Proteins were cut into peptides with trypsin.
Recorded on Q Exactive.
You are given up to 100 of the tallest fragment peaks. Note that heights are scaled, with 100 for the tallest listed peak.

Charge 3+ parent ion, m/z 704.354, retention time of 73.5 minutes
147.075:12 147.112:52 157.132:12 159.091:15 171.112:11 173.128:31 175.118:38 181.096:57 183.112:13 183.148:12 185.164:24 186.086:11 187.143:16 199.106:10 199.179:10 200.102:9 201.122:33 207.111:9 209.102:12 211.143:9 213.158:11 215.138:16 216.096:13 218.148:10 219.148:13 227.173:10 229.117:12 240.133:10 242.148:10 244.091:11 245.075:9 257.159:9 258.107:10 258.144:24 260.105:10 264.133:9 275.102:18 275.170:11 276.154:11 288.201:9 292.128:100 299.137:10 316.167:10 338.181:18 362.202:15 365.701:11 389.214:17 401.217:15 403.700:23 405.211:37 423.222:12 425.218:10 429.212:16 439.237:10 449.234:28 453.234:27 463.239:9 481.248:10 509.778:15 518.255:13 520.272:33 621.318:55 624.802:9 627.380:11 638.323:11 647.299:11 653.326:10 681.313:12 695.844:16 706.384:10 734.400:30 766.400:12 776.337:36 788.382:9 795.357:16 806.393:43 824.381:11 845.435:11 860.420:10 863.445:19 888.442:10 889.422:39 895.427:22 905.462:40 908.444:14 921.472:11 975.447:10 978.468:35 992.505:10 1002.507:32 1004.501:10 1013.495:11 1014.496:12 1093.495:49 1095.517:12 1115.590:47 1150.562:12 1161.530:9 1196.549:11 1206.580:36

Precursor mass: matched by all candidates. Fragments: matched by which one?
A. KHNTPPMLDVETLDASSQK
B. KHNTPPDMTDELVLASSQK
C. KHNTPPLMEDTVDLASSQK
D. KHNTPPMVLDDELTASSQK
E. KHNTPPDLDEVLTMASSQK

D, peptide KHNTPPMVLDDELTASSQK.

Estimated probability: 99%
Peak labels: y(1) 147.112, y(2)-H2O 257.159, y(2)-NH3 258.144, y(2) 275.170, b(6)^2+ 338.181, y(3) 362.202, b(7)^2+ 403.700, y(8)-H2O^2+ 423.222, internal-PPMV 425.218, y(4) 449.234, b(8)^2+ 453.234, b(4)-H2O 463.239, b(4) 481.248, b(9)^2+ 509.778, y(5) 520.272, y(6) 621.318, b(11)^2+ 624.802, y(12)^2+ 653.326, y(7) 734.400, b(7)-H2O 788.382, b(7) 806.393, y(8)-H2O 845.435, y(8) 863.445, b(8)-NH3 888.442, b(8) 905.462, y(9) 978.468, y(10) 1093.495, y(11) 1206.580
Likely co-fragmented peptide: MQELLNGQDFSK, charge 2, m/z 705.34; its peaks: b(2) 260.105, y(6) 681.313, y(7) 795.357, y(8) 908.444, y(10) 1150.562